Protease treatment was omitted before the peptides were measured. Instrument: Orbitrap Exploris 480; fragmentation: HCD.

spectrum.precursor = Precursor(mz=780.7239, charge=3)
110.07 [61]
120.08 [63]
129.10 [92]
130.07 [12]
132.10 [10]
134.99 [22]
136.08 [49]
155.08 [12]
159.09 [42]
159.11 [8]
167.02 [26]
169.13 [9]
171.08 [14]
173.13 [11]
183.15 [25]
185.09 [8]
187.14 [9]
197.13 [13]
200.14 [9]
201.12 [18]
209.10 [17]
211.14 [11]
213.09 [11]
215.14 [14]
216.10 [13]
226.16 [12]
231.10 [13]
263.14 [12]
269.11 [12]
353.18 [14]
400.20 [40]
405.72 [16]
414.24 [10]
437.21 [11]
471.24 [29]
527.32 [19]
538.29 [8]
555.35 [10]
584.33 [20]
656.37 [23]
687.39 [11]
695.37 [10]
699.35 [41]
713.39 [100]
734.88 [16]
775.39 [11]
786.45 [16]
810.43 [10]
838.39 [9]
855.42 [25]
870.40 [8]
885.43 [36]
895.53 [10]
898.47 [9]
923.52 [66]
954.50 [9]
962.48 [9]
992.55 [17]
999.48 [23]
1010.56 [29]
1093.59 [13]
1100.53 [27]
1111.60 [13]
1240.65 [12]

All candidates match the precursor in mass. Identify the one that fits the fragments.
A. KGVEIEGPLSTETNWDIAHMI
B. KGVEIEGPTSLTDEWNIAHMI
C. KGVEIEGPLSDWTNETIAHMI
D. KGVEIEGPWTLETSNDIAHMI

A. Matches (b and y ions) = 19 for A, 12 for B, 13 for C and 12 for D.

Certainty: confident, 99%
Peak assignments: 132.10 = y1+ +I; 263.14 = y2+ +M; 400.20 = y3+ +H; 471.24 = y4+ +A; 584.33 = y5+ +I; 699.35 = y6+ +D; 885.43 = y7+ +W; 999.48 = y8+ +N; 1100.53 = y9+ +T; 414.24 = b4+; 527.32 = b5+ +I; 656.37 = b6+ +E; 713.39 = b7+ +G; 810.43 = b8+ +P; 405.72 = b8++; 923.52 = b9+ +L; 1010.56 = b10+ +S; 1111.60 = b11+ +T; 1240.65 = b12+ +E; 695.37 = b7-H2O+; 992.55 = b10-H2O+; 1093.59 = b11-H2O+; 870.40 = b16-NH3++; 962.48 = b18-NH3++; 895.53 = a9+; 155.08 = int GP; 173.13 = int LS-CO; 183.15 = int PL-CO; 201.12 = int LS; 209.10 = int AH; 211.14 = int PL; 213.09 = int TE-H2O; 216.10 = int TN; 231.10 = int TE; 269.11 = int HM; 437.21 = int DIAH; 110.07 = imm H; 159.09 = imm W